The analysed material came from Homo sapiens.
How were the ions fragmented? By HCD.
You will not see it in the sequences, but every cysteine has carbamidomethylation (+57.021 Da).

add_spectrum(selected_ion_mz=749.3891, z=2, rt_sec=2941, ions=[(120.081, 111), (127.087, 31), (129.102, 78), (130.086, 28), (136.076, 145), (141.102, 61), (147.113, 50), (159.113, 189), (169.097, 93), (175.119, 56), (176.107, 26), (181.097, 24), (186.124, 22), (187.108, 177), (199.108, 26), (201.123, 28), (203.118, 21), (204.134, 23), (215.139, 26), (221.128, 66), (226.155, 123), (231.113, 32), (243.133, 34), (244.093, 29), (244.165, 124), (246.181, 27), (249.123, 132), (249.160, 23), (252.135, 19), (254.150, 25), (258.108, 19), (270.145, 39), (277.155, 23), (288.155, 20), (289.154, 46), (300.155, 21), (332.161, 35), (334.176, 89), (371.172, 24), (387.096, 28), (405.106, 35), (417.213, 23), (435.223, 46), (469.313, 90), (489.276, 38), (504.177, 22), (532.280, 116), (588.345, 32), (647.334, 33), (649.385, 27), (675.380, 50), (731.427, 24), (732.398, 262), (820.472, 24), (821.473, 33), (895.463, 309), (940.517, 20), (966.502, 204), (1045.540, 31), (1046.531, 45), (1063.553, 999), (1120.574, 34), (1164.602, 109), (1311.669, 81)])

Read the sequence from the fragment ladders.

Since the precursor at m/z 749.3891 has charge 2+, its neutral mass is 1496.764 Da.

y series | from C-terminus | start H2O + H+ (19.018):
y1 175.119: +156.101 = R
y(n) 489.276: +314.157 = a gap that could be K + W, or Q + W
y(n) 588.345: +99.069 = V
y(n) 675.380: +87.035 = S
y(n) 732.398: +57.018 = G
y(n) 895.463: +163.065 = Y
y(n) 966.502: +71.039 = A
y(n) 1063.553: +97.051 = P
y(n) 1164.602: +101.049 = T
y(n) 1311.669: +147.067 = F
From the last y ion to the intact peptide (MH+): 186.10 = a gap that could be S + V

From a start of one proton (1.007), the b ions read from the N-terminal end:
b2 187.108: +186.101 = a gap that could be S + V
b3 334.176: +147.068 = F
b4 435.223: +101.047 = T
b5 532.280: +97.057 = P

Together the steps give [186.101]FTPAYGSV[314.157]R, with each open stretch written as its mass.

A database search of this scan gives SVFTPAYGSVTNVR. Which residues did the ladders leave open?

186.101 = SV (calculated 186.100)
314.157 = TNV (calculated 314.159)
Its calculated mass is 1496.762 Da, and the precursor gives 1496.764.

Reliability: very high, 99%
Peaks accounted for:
m/z 120.08: F immonium
m/z 136.08: Y immonium
m/z 159.11: a2
m/z 169.10: b2-H2O
m/z 175.12: y1
m/z 181.10: internal TP-H2O
m/z 187.11: b2
m/z 199.11: internal TP
m/z 201.12: internal VT
m/z 221.13: internal FT-CO
m/z 231.11: internal FT-H2O
m/z 249.12: internal FT
m/z 252.14: internal TPA-H2O
m/z 270.15: internal TPA
m/z 288.16: internal SVT
m/z 332.16: internal PAY
m/z 334.18: b3
m/z 417.21: b4-H2O
m/z 435.22: b4
m/z 489.28: y4
m/z 532.28: b5
m/z 588.35: y5
m/z 647.33: y12-H2O^2
m/z 675.38: y6
m/z 732.40: y7
m/z 895.46: y8
m/z 966.50: y9
m/z 1045.54: y10-H2O
m/z 1046.53: y10-NH3
m/z 1063.55: y10
m/z 1164.60: y11
m/z 1311.67: y12